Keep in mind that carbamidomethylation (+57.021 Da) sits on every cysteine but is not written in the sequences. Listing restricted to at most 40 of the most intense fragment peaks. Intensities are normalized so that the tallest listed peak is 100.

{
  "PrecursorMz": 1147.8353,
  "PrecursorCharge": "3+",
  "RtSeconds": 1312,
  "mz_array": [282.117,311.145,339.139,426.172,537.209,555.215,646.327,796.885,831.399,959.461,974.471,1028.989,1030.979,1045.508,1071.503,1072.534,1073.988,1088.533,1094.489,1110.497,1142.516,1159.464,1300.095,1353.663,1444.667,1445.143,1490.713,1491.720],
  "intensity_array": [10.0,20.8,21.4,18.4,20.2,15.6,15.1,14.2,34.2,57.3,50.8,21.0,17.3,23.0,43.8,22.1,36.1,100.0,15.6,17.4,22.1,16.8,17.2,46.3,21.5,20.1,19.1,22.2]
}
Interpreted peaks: 282.117 int(SGH), 311.145 a(4), 339.139 b(4), 426.172 b(5), 537.209 b(6)-H2O, 555.215 b(6), 646.327 y(6), 831.399 y(8), 959.461 y(9), 1072.534 y(10), 1159.464 b(12), 1353.663 y(13), 1490.713 y(14), 1491.720 y(14) iso1
Top hit: GSGHSESSDSEVHSWGSHTHSGHIQGQAGSQQR, very likely
PTMs: none
Precursor error: -0.6 ppm
Share of listed intensity explained: 45%
Bond coverage: 10 of 32
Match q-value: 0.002
Residues whose order the peaks leave open: G1-H4, S7-V12, H13-T19, S21-H23, G26-Q27, A28-R33

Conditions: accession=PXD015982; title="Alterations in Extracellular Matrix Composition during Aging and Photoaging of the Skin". Organism: Homo sapiens. Proteins were cut into peptides with trypsin. These spectra were measured on LTQ Orbitrap Velos.